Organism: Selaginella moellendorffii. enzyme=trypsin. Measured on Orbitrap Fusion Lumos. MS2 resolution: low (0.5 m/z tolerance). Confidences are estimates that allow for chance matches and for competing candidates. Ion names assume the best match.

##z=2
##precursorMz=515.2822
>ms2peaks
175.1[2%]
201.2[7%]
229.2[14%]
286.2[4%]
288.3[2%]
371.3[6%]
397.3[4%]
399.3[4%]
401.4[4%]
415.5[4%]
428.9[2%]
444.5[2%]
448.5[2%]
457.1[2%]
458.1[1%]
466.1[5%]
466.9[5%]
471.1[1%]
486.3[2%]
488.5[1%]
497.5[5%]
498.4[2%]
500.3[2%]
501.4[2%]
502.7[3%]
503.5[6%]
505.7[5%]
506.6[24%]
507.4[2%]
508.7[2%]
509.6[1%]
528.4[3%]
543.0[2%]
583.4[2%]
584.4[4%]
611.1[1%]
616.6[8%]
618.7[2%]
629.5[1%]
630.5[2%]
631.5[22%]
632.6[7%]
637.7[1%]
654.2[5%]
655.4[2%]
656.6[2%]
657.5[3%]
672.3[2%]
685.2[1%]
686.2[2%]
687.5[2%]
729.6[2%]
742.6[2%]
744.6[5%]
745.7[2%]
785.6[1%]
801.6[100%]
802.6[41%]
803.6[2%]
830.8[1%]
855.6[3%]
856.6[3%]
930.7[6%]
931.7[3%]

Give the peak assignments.
y2 +IR 288.3 | y3 +I 401.4 | y5 +DD 631.5 | y6 +L 744.6 | y7 +G 801.6 | y8 +E 930.7 | y8^2 466.1 | b2 +VE 229.2 | b3 +G 286.2 | b4 +L 399.3 | b8 855.6 | a2 201.2 | prec-H2O^2 506.6 | y5+i 632.6 | y6+i 745.7 | y7+i 802.6 | y8+i 931.7

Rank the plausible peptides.
VEGLDDIIR, 99%

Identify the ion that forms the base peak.
The signal at m/z 801.6 is annotated y7: the last 7 residues (GLDDIIR), charge 1+.

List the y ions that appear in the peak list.
y2, y3, y5, y6, y7 and y8.

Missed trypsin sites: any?
Count: 0.